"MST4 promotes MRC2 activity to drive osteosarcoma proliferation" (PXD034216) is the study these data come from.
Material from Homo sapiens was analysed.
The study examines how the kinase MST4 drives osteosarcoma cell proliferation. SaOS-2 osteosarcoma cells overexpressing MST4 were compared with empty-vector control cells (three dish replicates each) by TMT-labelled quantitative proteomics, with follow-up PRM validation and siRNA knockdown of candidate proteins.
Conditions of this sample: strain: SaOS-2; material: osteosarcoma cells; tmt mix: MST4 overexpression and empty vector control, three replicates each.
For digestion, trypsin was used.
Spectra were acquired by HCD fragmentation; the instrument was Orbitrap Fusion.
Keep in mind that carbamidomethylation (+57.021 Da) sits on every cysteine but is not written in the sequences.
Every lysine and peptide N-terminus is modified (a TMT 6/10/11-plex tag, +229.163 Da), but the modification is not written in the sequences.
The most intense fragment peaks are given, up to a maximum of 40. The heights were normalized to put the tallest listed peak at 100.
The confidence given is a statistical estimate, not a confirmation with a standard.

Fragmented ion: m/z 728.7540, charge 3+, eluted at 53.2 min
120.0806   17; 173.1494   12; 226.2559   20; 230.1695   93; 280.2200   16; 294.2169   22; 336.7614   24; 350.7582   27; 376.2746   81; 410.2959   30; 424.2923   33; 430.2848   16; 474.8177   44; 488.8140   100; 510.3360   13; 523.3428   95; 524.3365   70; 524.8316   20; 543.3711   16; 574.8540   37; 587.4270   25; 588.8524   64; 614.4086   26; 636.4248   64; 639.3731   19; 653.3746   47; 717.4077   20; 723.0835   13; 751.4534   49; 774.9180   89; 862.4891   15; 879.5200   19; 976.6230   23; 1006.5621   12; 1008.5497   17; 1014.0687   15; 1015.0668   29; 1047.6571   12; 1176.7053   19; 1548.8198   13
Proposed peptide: KLFEAEEQDLFK
Posterior probability: 99%
Could also be: n/a
Modified residues: only the fixed ones | Elemental formula: C93[13C]12H165N18[15N]3O28 | Monoisotopic mass: 2183.2447 Da | Precursor mass error: -2.1 ppm | Share of listed intensity explained: 75% | Bonds covered: 11 of 11 | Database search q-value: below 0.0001 | Protein match: EH domain-containing protein 1 (EHD1, Q9H4M9)
Identified fragments: b4^2 = 488.81 | y2 = 523.34 | intact tag = 230.17 | b9^2 = 774.92 | y1 = 376.27 | b5^2 = 524.34 | b6^2 = 588.85 | y3 = 636.42 | y4 = 751.45 | b7^2 = 653.37 | b3^2 = 424.29 | b2^2 = 350.76 | b1 = 587.43 | b4 = 976.62 | b1^2 = 294.22 | b8^2 = 717.41 | y5 = 879.52 | b6 = 1176.71 | y6 = 1008.55 | immonium F = 120.08 | y5-NH3 = 862.49 | parent-NH3^3 = 723.08 | b9 = 1548.82 | b5 = 1047.66